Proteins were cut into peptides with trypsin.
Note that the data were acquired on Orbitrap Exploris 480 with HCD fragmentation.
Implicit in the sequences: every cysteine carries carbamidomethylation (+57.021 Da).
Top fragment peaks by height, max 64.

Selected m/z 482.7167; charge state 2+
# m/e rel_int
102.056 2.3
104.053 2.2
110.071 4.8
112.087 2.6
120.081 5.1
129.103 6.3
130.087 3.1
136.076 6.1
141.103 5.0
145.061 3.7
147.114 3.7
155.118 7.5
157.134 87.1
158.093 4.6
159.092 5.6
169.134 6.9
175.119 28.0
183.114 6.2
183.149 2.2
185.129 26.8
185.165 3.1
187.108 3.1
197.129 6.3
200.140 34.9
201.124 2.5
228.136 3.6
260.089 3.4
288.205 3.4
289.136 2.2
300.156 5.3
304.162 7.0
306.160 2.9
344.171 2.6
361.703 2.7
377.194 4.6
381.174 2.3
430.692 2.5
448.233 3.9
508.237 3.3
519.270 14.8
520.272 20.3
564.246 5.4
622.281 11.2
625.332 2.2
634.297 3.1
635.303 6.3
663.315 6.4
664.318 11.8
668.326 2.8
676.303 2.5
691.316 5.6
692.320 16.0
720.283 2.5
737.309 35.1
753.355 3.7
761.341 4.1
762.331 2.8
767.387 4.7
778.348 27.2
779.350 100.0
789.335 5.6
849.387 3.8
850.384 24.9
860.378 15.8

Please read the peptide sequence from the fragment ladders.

The precursor ion (m/z 482.7167, charge 2+) has a neutral mass of 963.419 Da.

y series | from C-terminus | start H2O + H+ (19.018):
y1 175.119: +156.101 = R
y2 306.160: +131.041 = M
y3 377.194: +71.034 = A
y4 508.237: +131.043 = M
y5 622.281: +114.044 = N
y6 737.309: +115.028 = D
Delta (MH+ - last y): 227.12 = a gap that may be L/I + N, or Q + V (this step gives no order)

Partial sequence: <gap 227.12>DNMAMR.

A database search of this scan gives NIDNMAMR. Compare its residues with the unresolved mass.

227.12 Da is NI, whose residues add up to 227.127.
Its calculated mass is 963.427 Da, and the precursor gives 963.419.

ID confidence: 90%
Identified fragments:
737.31: y6
200.14: a2
175.12: y1
622.28: y5
158.09: y1-NH3
377.19: y3
228.14: b2
508.24: y4
306.16: y2
112.09: immonium R-NH3
720.28: y6-NH3
289.14: y2-NH3
104.05: immonium M